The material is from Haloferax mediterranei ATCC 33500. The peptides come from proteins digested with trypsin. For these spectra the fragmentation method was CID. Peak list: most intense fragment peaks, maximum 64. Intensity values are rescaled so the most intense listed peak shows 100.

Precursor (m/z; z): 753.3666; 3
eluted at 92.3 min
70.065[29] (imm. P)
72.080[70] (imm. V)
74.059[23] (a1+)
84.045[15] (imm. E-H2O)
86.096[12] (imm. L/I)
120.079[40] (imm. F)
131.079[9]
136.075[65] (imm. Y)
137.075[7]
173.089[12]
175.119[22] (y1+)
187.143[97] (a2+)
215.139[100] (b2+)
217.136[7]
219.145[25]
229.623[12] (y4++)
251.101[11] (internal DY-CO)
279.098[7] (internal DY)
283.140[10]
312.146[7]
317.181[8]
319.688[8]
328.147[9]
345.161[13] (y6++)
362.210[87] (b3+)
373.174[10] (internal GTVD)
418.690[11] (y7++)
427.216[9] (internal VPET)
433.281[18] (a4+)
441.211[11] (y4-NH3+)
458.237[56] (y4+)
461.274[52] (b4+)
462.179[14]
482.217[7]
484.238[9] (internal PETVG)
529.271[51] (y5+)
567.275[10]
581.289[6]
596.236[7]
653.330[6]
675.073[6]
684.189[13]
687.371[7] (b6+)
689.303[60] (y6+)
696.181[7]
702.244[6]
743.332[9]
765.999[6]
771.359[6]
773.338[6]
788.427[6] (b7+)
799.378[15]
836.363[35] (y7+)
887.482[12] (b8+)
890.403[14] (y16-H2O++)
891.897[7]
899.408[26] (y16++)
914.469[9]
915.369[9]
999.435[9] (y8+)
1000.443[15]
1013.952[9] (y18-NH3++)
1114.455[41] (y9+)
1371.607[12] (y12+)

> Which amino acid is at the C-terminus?
Arginine, symbol R.

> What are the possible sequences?
TLFVPETVGTVDYFC[Carbamidomethyl]APGER [99%]

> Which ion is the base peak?
Ion b2+ is the peak at m/z 215.139: the first 2 residues (TL), charge 1+.

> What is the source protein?
MBL fold metallo-hydrolase (C439_02602, M0J968), residues 153 to 172 (not unique: other genes encoding it, 1).

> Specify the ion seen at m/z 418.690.
m/z 418.690: y7++, the last 7 residues (FCAPGER), charge 2+.

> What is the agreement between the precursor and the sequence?
Calculated m/z 753.3648 implies an error of +2.4 ppm.